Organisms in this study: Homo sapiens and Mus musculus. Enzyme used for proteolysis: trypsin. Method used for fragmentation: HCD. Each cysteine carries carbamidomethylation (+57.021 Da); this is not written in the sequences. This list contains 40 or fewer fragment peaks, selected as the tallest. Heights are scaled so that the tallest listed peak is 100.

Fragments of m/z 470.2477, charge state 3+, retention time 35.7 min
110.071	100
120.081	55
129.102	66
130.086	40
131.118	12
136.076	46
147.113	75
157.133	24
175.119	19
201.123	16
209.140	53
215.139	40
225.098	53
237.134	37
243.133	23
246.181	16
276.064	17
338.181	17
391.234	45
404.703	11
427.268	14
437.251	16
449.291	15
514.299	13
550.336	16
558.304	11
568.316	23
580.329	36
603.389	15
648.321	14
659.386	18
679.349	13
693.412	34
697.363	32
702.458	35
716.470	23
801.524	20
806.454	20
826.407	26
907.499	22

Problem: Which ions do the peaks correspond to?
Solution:
147.113 → y(1)+ +K
659.386 → y(5)+
806.454 → y(6)+ +F
907.499 → y(7)+ +T
568.316 → y(9)++ +DL
648.321 → y(10)++ +C
129.102 → y(1)-H2O+
130.086 → y(1)-NH3+
120.081 → imm F

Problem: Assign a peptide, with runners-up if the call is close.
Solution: LCDLTFEQVRK
How sure: secure, 99%
Other candidates: none in contention

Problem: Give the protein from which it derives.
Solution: Glycerophosphodiester phosphodiesterase 1 (Gde1, Q9JL56, Mus musculus), residues 126 to 136.

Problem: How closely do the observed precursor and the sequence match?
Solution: The calculated m/z equals 470.2466; accordingly, the error equals +2.3 ppm.

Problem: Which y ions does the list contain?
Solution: y1, y5, y6, y7, y9 and y10.